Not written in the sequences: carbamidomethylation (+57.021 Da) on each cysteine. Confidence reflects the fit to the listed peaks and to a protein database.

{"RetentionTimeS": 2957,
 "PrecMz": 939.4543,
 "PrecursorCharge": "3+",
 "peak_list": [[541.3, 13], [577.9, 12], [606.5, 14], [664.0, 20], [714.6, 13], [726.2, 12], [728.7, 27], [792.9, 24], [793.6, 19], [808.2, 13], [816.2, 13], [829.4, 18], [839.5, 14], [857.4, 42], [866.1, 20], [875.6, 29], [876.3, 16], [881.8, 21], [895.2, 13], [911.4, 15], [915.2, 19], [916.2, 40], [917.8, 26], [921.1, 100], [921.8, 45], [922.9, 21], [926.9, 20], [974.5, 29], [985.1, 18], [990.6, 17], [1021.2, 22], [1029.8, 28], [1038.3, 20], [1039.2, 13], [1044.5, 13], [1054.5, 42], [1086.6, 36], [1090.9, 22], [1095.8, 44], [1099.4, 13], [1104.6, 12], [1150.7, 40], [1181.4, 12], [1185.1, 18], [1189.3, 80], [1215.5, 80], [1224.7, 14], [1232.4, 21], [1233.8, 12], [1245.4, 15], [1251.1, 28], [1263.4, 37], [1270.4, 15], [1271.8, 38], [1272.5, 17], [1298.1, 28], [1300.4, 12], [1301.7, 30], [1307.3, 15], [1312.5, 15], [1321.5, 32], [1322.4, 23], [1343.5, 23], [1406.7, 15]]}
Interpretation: WSEM[Oxidation]VQHAMNLLQEESELEEIVR
Reliability: moderate, 65%
Also possible: WSEMVQHAM[Oxidation]NLLQEESELEEIVR [very weak, 35%]
Measured neutral mass: 2815.341 Da
Identified fragments for the leading candidate:
792.9 b13++
857.4 b14++
916.2 y15++
921.8 b15++
974.5 y8
1086.6 b18++
1099.4 b9-NH3
1150.7 b19++
1215.5 b20++
1232.4 y10
1272.5 y21++ or b21++
1321.5 b22++
1343.5 b11

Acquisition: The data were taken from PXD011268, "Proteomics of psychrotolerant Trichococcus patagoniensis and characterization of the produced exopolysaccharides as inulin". The specimen is from Trichococcus patagoniensis. Digestion was done with trypsin. Fragmentation: CID; instrument: LTQ Orbitrap. The fragment scans are low resolution (about ±0.5 m/z).